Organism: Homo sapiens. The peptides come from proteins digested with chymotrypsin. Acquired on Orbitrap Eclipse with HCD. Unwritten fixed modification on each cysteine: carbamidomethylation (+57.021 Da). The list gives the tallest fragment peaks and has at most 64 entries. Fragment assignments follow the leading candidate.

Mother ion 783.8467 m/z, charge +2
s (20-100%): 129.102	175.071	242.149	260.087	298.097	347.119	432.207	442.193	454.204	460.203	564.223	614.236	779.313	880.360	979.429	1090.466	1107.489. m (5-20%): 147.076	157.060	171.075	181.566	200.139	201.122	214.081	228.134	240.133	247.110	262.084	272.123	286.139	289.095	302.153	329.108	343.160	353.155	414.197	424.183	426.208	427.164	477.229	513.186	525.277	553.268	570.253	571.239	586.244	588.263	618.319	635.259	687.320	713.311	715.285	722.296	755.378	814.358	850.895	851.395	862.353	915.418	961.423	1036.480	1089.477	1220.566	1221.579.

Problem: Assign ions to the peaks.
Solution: {"147.076": "a2", "157.060": "b2-18", "175.071": "b2", "200.139": "internal-QV-28", "201.122": "internal-VT", "214.081": "b3-18", "228.134": "internal-QV", "242.149": "internal-LQ", "260.087": "internal-SGD", "262.084": "internal-CT", "286.139": "internal-GDL", "298.097": "internal-HC", "329.108": "b4-18", "347.119": "b4", "353.155": "internal-GSAH", "414.197": "internal-GDLQ", "427.164": "y3", "432.207": "a5", "442.193": "b5-18", "460.203": "b5", "564.223": "y4", "570.253": "b6-18", "571.239": "b6-17", "588.263": "b6", "635.259": "y5", "722.296": "y6", "779.313": "y7", "862.353": "y8-18", "880.360": "y8", "961.423": "y9-18", "979.429": "y9", "1089.477": "y10-18", "1090.466": "y10-17", "1107.489": "y10", "1220.566": "y11", "1221.579": "y11+i"}

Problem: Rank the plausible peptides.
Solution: SSGDLQVTGSAHCTF [99%]

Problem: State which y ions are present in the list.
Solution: y3, y4, y5, y6, y7, y8, y9, y10 and y11.

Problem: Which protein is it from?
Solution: Dihydropyrimidinase-related protein 4 (DPYSL4, O14531), residues 322 to 336.

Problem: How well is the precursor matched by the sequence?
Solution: We calculate m/z 783.8463, so the error is +0.5 ppm.

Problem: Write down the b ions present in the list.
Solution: b2, b4, b5 and b6.